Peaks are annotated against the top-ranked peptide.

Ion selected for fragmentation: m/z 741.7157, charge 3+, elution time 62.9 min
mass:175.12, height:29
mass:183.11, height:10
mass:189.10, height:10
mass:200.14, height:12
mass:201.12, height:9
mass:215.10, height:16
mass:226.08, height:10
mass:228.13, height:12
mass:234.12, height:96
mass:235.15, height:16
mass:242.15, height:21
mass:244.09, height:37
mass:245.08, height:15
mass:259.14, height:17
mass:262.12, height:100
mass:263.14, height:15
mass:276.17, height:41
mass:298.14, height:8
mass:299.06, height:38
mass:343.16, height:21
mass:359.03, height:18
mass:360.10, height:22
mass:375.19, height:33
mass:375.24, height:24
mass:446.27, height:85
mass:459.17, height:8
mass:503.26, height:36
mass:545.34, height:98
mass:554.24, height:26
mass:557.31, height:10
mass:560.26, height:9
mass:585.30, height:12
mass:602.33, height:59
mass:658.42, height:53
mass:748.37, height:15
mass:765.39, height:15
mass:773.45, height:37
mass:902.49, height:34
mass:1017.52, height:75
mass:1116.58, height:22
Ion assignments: 175.12 = y1 | 276.17 = y2 | 375.24 = y3 | 446.27 = y4 | 545.34 = y5 | 658.42 = y6 | 773.45 = y7 | 902.49 = y8 | 1017.52 = y9 | 1116.58 = y10 | 262.12 = b2 | 503.26 = b4 | 602.33 = b5 | 765.39 = b6 | 259.14 = y2-NH3 | 585.30 = b5-NH3 | 748.37 = b6-NH3 | 234.12 = a2 | 183.11 = int. VT-H2O | 200.14 = int. QV-CO | 201.12 = int. VT | 215.10 = int. VD | 228.13 = int. QV | 242.15 = int. IQ | 244.09 = int. DQ | 245.08 = int. DE | 263.14 = int. VY | 343.16 = int. VDQ | 360.10 = int. DED | 459.17 = int. VDED
Peptide matches:
- (+57.02)-GFIQVYVDQVDEDIVAVTR [likely]

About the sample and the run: Experimental condition: genotype: wild type. The digestion used trypsin. How were the ions fragmented? By HCD.